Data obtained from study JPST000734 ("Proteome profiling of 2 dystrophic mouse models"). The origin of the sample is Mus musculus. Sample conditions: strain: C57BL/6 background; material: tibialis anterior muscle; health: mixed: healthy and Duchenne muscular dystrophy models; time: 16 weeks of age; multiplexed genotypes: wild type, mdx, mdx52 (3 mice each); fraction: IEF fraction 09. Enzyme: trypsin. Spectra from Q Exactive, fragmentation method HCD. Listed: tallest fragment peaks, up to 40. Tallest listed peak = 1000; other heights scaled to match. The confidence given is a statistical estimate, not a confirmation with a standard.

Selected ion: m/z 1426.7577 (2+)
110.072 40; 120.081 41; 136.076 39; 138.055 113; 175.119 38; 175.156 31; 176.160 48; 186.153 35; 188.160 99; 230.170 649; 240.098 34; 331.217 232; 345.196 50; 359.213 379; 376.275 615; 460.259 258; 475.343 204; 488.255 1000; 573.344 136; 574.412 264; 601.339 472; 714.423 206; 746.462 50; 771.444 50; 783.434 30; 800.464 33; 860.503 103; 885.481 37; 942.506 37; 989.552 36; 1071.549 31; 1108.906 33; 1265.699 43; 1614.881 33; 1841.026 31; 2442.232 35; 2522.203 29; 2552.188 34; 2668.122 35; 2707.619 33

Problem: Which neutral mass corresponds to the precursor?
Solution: Evaluating 2 × (m/z − 1.00728) gives 2851.501 Da.

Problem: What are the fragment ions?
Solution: 376.275 [y1 +K(tmt)], 475.343 [y2 +V], 574.412 [y3 +V], 746.462 [y5 +GD], 860.503 [y6 +N], 989.552 [y7 +E], 1265.699 [y9 +YI], 359.213 [b1 +(tmt)-E], 488.255 [b2 +E], 601.339 [b3 +I], 714.423 [b4 +I], 771.444 [b5 +G], 885.481 [b6 +N], 942.506 [b7 +G], 1071.549 [b8 +E], 331.217 [a1], 460.259 [a2], 573.344 [a3], 120.081 [immonium F], 136.076 [immonium Y], 230.170 [tag ion]

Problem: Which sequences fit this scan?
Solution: {"(tmt)-EEIIGNGEQQFIYIENGDVVK(tmt)": "near certain"}

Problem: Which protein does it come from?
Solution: Endoribonuclease LACTB2 (Lactb2, Q99KR3), residues 111 to 131.

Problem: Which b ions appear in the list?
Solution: b1, b2, b3, b4, b5, b6, b7 and b8.

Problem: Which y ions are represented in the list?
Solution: y1, y2, y3, y5, y6, y7 and y9.